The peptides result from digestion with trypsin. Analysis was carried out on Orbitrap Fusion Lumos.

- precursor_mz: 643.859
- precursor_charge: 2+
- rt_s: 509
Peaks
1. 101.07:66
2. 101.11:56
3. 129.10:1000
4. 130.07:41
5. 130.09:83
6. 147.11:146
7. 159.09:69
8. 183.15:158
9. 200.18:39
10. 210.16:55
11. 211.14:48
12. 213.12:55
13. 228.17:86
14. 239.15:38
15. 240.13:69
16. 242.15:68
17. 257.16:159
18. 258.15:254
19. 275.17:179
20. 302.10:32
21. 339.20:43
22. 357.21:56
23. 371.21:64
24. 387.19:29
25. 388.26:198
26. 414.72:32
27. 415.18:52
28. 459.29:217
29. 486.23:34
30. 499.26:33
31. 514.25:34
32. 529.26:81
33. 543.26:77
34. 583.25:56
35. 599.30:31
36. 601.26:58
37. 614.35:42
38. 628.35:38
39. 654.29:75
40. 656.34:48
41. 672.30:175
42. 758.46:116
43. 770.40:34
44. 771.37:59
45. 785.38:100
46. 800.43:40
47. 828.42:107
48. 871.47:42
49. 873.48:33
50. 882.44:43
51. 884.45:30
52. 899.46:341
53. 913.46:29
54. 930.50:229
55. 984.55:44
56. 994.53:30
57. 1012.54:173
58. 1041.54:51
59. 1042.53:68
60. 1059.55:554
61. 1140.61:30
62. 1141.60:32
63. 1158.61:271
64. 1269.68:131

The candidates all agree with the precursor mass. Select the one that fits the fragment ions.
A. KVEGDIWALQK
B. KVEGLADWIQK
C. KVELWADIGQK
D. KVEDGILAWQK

Option A: KVEGDIWALQK.

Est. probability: 99%
Marked peaks: 129.10: y(1)-H2O | 1059.55: y(9) | 899.46: b(8) | 1158.61: y(10) | 258.15: y(2)-NH3 | 930.50: y(8) | 459.29: y(4) | 388.26: y(3) | 275.17: y(2) | 1012.54: b(9) | 257.16: y(2)-H2O | 147.11: y(1) | 758.46: y(6) | 828.42: b(7) | 228.17: b(2) | 130.09: y(1)-NH3 | 529.26: b(5) | 159.09: W immonium | 1042.53: y(9)-NH3 | 242.15: internal LQ | 101.07: Q immonium | 371.21: internal IWA | 357.21: b(3) | 101.11: a(1) | 210.16: b(2)-H2O | 415.18: internal EGDI | 1041.54: y(9)-H2O | 211.14: b(2)-NH3 | 984.55: a(9) | 882.44: b(8)-NH3 | 339.20: b(3)-H2O | 871.47: a(8) | 800.43: a(7) | 200.18: a(2) | 628.35: y(5)-NH3 | 873.48: y(7) | 1141.60: y(10)-NH3 | 302.10: internal EGD | 414.72: b(7)(2+) | 1140.61: b(10) | 994.53: b(9)-H2O